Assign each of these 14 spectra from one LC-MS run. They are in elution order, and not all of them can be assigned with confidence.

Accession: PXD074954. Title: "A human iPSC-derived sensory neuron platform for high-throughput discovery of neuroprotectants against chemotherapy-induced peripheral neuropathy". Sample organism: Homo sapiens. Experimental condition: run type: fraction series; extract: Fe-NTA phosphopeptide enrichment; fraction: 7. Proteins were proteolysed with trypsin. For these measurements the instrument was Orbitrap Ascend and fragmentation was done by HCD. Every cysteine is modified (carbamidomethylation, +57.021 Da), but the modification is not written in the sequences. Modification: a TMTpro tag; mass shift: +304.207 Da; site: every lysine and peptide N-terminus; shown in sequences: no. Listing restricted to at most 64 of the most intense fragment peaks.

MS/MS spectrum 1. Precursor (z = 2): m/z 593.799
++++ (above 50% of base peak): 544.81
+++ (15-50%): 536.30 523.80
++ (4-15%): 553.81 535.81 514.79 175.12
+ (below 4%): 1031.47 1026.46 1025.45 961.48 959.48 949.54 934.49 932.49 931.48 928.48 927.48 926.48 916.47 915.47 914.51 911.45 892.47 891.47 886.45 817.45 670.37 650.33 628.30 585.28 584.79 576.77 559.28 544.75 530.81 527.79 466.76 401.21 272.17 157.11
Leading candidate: S[+79.9663]RSAEPR
P(correct): 60%
Next best: other [40%]
What each peak is:
157.11,y1-H2O
175.12,y1
272.17,y2
401.21,y3
544.81,parent-H3PO4^2+
559.28,y5
584.79,parent-H2O^2+
585.28,parent-NH3^2+
817.45,b5-H3PO4

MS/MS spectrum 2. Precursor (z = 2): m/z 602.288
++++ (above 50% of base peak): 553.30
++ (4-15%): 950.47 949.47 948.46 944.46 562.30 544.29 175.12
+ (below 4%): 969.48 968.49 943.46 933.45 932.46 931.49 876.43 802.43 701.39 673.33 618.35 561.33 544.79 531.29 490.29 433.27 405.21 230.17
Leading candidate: QGAGT[+79.9663]TER
P(correct): 95%
What each peak is:
175.12,y1
405.21,y3
433.27,b1
490.29,b2
553.30,parent-H3PO4^2+
561.33,b3
618.35,b4
673.33,y7-H3PO4
701.39,b5-H3PO4
802.43,b6-H3PO4
931.49,b7-H3PO4

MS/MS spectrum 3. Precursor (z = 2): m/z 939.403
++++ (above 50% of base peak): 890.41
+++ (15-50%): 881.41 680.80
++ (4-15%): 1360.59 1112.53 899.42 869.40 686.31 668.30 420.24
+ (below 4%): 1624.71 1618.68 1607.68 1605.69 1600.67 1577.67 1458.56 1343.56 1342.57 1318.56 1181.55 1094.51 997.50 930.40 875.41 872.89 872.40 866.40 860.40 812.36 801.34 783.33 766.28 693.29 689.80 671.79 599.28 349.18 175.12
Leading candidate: DGYGGSRDS[+79.9663]YSSSR
P(correct): 85%
Next best: other [15%]
What each peak is:
175.12,y1
349.18,y3
420.24,b1
599.28,y5
668.30,y6-H3PO4
680.80,y13-H3PO4^2+
766.28,y6
783.33,y7-H3PO4
890.41,parent-H3PO4^2+
930.40,parent-H2O^2+
997.50,b7
1094.51,b8-H2O
1112.53,b8
1181.55,b9-H3PO4
1360.59,y13-H3PO4
1458.56,y13
1605.69,b13-H3PO4

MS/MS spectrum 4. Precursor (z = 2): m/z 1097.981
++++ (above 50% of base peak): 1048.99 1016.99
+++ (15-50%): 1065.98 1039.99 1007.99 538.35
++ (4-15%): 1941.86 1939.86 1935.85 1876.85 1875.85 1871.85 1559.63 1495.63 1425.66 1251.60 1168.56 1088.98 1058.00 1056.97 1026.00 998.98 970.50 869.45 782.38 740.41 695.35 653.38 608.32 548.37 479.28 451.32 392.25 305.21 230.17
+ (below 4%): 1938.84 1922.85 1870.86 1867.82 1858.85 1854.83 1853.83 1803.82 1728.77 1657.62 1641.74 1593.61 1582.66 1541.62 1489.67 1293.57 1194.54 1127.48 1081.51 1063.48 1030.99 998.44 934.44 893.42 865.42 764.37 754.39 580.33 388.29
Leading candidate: SSESSM[+15.9949]S[+79.9663]ETESDSK
P(correct): 98%
What each peak is:
305.21,tag ion
392.25,b1
451.32,y1
479.28,b2
538.35,y2
580.33,a3
608.32,b3
653.38,y3
695.35,b4
740.41,y4
754.39,a5
764.37,b5-H2O
782.38,b5
865.42,b6-CH4SO
869.45,y5
970.50,y6
998.44,b7-H3PO4
1048.99,parent-H3PO4^2+
1065.98,parent-CH4SO^2+
1088.98,parent-H2O^2+
1127.48,b8-H3PO4
1168.56,y8-H3PO4
1489.67,y11-H3PO4
1559.63,b12-H3PO4
1593.61,b12-CH4SO
1657.62,b12

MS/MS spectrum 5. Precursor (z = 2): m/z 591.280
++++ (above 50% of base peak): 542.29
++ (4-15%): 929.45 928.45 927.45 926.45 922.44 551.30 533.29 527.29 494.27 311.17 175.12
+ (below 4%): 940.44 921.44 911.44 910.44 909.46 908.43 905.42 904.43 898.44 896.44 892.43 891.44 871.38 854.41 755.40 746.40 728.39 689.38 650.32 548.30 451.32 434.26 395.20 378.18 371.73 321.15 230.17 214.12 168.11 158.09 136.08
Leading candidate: ES[+79.9663]SVGYR
P(correct): 50%
Next best: ESS[+79.9663]VGYR [45%]
The fragments leave the site open.
What each peak is (first sequence):
136.08,Imm-Y
158.09,y1-NH3
175.12,y1
321.15,y2-NH3
378.18,y3-NH3
395.20,y3
434.26,b1
494.27,y4
542.29,parent-H3PO4^2+
650.32,y6-H3PO4
689.38,b4-H3PO4
746.40,b5-H3PO4
909.46,b6-H3PO4

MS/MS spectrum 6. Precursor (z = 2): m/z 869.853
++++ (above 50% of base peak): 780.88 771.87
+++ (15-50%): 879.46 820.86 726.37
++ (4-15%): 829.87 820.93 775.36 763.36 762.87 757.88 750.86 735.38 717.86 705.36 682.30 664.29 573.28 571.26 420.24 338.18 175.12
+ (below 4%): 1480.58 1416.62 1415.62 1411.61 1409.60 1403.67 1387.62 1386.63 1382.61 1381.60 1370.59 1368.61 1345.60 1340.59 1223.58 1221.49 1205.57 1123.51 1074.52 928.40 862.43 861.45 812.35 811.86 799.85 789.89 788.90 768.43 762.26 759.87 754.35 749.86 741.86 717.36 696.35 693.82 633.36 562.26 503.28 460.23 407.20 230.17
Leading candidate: DGRYT[+79.9663]PCS[+79.9663]YR
P(correct): 99%
What each peak is:
175.12,y1
338.18,y2
407.20,y3-H3PO4
420.24,b1
633.36,b3
664.29,y5-H3PO4
762.26,y5
820.86,parent-H3PO4^2+
879.46,b5-H3PO4
1221.49,y9-H3PO4

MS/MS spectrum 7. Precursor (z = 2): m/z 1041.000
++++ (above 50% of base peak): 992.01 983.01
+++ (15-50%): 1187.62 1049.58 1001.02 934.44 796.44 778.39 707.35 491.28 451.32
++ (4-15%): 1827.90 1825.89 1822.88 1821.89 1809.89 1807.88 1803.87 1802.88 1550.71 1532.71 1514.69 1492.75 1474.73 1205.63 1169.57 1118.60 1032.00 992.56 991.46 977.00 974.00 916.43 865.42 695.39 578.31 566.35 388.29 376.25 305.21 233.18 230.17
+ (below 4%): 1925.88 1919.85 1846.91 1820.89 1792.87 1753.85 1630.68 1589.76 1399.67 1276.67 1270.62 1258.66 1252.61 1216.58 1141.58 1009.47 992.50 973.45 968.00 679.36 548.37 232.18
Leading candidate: ADSEASS[+79.9663]GPVTEDK
P(correct): 99%
What each peak is:
305.21,tag ion
376.25,b1
451.32,y1
491.28,b2
566.35,y2
578.31,b3
679.36,a4
695.39,y3
707.35,b4
778.39,b5
796.44,y4
865.42,b6
934.44,b7-H3PO4
991.46,b8-H3PO4
992.01,parent-H3PO4^2+
992.56,y6
1032.00,parent-H2O^2+
1049.58,y7
1118.60,y8-H3PO4
1205.63,y9-H3PO4
1216.58,y8
1276.67,y10-H3PO4
1492.75,y12-H3PO4
1532.71,b13-H3PO4
1630.68,b13

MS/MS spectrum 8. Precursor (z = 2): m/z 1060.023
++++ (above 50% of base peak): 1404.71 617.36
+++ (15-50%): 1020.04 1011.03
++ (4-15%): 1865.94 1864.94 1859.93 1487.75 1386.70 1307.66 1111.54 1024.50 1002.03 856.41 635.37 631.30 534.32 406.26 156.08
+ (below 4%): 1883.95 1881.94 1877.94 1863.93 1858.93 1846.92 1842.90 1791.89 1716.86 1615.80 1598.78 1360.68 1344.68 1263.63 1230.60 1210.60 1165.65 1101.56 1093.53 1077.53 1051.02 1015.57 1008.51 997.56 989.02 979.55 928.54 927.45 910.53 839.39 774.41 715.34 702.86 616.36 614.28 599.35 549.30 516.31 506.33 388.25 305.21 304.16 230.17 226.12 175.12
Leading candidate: TQT[+79.9663]PPVSPAPQPTEER
P(correct): 99%
What each peak is:
175.12,y1
226.12,internal PQ
304.16,y2
305.21,tag ion
406.26,b1
506.33,a2
516.31,b2-H2O
534.32,b2
549.30,internal PPVSPA
614.28,y5-NH3
617.36,b3-H3PO4
631.30,y5
702.86,y13^2+
715.34,b3
839.39,y7-NH3
856.41,y7
910.53,b6-H3PO4
927.45,y8
997.56,b7-H3PO4
1008.51,b6
1011.03,parent-H3PO4^2+
1024.50,y9
1051.02,parent-H2O^2+
1077.53,b7-H2O
1093.53,y10-H2O
1111.54,y10
1165.65,b9-H3PO4
1210.60,y11
1263.63,b9
1307.66,y12
1360.68,b10
1386.70,y13-H2O
1404.71,y13
1487.75,y14-H3PO4
1615.80,y15-H3PO4

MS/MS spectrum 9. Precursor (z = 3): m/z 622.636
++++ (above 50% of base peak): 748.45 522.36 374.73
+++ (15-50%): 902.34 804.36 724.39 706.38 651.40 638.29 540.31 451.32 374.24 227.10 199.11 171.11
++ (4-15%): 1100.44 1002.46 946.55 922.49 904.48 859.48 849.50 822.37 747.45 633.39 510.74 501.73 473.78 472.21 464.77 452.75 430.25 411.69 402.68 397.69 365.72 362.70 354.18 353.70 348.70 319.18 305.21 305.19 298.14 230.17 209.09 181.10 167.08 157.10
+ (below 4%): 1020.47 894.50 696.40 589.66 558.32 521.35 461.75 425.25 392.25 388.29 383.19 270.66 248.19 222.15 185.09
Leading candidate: S[+79.9663]PS[+79.9663]PSPTPEAK
P(correct): 90%
Next best: S[+79.9663]PSPS[+79.9663]PTPEAK [10%]
The fragments leave the site open.
What each peak is (first sequence):
157.10,internal PS-CO
167.08,internal PS-H2O
171.11,internal PT-CO
181.10,internal PT-H2O
185.09,internal PS
199.11,internal PT
209.09,internal PE-H2O
227.10,internal PE
298.14,internal PEA
305.21,tag ion
365.72,y4-H2O^2+
374.73,y4^2+
383.19,internal PSPT
425.25,y5^2+
451.32,y1
464.77,y6-H2O^2+
472.21,b1
473.78,y6^2+
522.36,y2
633.39,y3-H2O
638.29,b3-H3PO4
651.40,y3
748.45,y4
822.37,b5-H3PO4
849.50,y5
902.34,b5-H2O
946.55,y6
1020.47,b7-H3PO4
1100.44,b7-H2O

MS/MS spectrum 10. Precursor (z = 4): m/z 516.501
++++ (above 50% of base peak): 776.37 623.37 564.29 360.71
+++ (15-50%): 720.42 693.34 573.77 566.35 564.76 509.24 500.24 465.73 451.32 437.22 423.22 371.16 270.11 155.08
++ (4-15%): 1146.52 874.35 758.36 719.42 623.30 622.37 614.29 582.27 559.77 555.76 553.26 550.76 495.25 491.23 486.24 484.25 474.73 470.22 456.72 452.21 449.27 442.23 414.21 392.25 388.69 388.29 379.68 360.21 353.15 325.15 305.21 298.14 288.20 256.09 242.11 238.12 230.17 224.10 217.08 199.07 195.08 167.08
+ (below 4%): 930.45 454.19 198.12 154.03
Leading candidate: SGDET[+79.9663]PGSEVPGDK
P(correct): 99%
What each peak is:
155.08,internal PG
199.07,internal SE-H2O
217.08,internal SE
224.10,internal PGS-H2O
242.11,internal PGS
270.11,internal PGD
305.21,tag ion
360.71,y4^2+
371.16,internal PGSE
392.25,b1
449.27,b2
451.32,y1
470.22,internal PGSEV
564.29,b3
566.35,y2
623.37,y3
693.34,b4
720.42,y4
776.37,b5-H3PO4
874.35,b5
930.45,b7-H3PO4
1146.52,b9-H3PO4

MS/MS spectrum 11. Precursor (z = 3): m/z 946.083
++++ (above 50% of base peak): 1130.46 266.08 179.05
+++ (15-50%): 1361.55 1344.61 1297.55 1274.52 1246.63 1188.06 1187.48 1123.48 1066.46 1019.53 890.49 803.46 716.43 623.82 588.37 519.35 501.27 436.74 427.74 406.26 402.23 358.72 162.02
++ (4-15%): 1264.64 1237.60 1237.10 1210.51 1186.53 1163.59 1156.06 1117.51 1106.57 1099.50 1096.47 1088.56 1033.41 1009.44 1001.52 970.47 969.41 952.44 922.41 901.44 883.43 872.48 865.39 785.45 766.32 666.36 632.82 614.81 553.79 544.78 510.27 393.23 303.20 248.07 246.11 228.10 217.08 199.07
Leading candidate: TLS[+79.9663]QSSESGTLSSGPPGHTM[+15.9949]EVSC
P(correct): 98%
What each peak is:
179.05,y1
199.07,internal SE-H2O
217.08,internal SE
228.10,internal SGT-H2O
246.11,internal SGT
248.07,y2-H2O
266.08,y2
406.26,b1
519.35,b2
588.37,b3-H3PO4
716.43,b4-H3PO4
803.46,b5-H3PO4
883.43,b5-H2O
890.49,b6-H3PO4
901.44,b5
969.41,y9-CH4SO
1019.53,b7-H3PO4
1033.41,y9
1066.46,y10-CH4SO
1099.50,b7-H2O
1106.57,b8-H3PO4
1117.51,b7
1123.48,y11-CH4SO
1130.46,y10
1163.59,b9-H3PO4
1186.53,b8-H2O
1187.48,y11
1210.51,y12-CH4SO
1237.10,b22-H3PO4^2+
1237.60,b22-H3PO4^2+ 13C
1264.64,b10-H3PO4
1274.52,y12
1297.55,y13-CH4SO
1344.61,b10-H2O
1361.55,y13

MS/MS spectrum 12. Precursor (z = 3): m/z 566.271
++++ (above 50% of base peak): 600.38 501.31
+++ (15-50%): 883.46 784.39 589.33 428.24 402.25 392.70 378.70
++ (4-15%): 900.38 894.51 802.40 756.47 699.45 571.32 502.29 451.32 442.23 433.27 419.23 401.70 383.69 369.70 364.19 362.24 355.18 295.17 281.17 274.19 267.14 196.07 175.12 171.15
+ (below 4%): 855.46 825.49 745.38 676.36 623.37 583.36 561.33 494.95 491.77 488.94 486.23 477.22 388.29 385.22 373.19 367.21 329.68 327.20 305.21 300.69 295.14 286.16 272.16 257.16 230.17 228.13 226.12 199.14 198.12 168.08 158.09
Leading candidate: GAS[+79.9663]SSS[+79.9663]GVVVQVR
P(correct): 80%
Next best: GASS[+79.9663]SS[+79.9663]GVVVQVR [15%]
The fragments leave the site open.
What each peak is (first sequence):
158.09,y1-NH3
171.15,internal VV-CO
175.12,y1
199.14,internal VV
228.13,internal VQ
257.16,y2-NH3
274.19,y2
300.69,y5^2+
305.21,tag ion
327.20,internal VVQ
362.24,b1
385.22,y3-NH3
402.25,y3
433.27,b2
501.31,y4
502.29,b3-H3PO4
583.36,y5-NH3
589.33,b4-H3PO4
600.38,y5
676.36,b5-H3PO4
699.45,y6
756.47,y7
825.49,y8-H3PO4
900.38,b7-H3PO4

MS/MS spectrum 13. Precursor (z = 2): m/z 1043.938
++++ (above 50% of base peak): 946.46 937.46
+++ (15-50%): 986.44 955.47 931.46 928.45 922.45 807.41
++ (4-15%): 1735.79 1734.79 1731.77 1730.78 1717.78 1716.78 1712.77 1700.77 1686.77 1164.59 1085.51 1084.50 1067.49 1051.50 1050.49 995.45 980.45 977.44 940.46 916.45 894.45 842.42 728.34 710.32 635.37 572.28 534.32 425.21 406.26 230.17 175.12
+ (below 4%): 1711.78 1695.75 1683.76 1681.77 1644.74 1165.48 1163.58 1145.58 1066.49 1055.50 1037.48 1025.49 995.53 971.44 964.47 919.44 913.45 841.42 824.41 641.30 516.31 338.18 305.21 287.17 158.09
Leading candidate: TQTGDSS[+79.9663]SISS[+79.9663]FSYR
P(correct): 80%
Next best: TQTGDSS[+79.9663]SIS[+79.9663]SFSYR [10%]
The fragments leave the site open.
What each peak is (first sequence):
158.09,y1-NH3
175.12,y1
305.21,tag ion
338.18,y2
406.26,b1
425.21,y3
516.31,b2-H2O
534.32,b2
572.28,y4
635.37,b3
641.30,y5-H3PO4
728.34,y6-H3PO4
807.41,b5
841.42,y7-H3PO4
894.45,b6
928.45,y8-H3PO4
1050.49,b8-H3PO4
1051.50,b8-H3PO4 13C
1163.58,b9-H3PO4

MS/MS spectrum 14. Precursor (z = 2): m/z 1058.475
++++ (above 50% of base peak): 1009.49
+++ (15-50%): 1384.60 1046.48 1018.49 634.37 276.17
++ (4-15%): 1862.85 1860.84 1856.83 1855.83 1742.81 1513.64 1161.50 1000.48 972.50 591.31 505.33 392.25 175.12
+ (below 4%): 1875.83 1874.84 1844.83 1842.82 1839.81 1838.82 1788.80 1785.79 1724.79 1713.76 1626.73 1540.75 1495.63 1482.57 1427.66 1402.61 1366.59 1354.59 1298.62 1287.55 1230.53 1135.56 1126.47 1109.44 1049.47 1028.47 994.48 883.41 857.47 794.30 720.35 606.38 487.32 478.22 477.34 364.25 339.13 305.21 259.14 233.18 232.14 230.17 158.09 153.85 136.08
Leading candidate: SIEPGS[+79.9663]DYYELSDTR
P(correct): 99%
What each peak is:
136.08,Imm-Y
158.09,y1-NH3
175.12,y1
259.14,y2-NH3
276.17,y2
305.21,tag ion
364.25,a1
392.25,b1
477.34,a2
478.22,y4
487.32,b2-H2O
505.33,b2
591.31,y5
606.38,a3
634.37,b3
720.35,y6
857.47,b6-H3PO4
883.41,y7
972.50,b7-H3PO4
1009.49,parent-H3PO4^2+
1028.47,y8-H2O
1046.48,y8
1049.47,parent-H2O^2+
1135.56,b8-H3PO4
1161.50,y9
1230.53,y10-H3PO4
1287.55,y11-H3PO4
1298.62,b9-H3PO4
1384.60,y12-H3PO4
1427.66,b10-H3PO4
1482.57,y12
1513.64,y13-H3PO4
1540.75,b11-H3PO4
1626.73,y14-H3PO4
1742.81,b13-H3PO4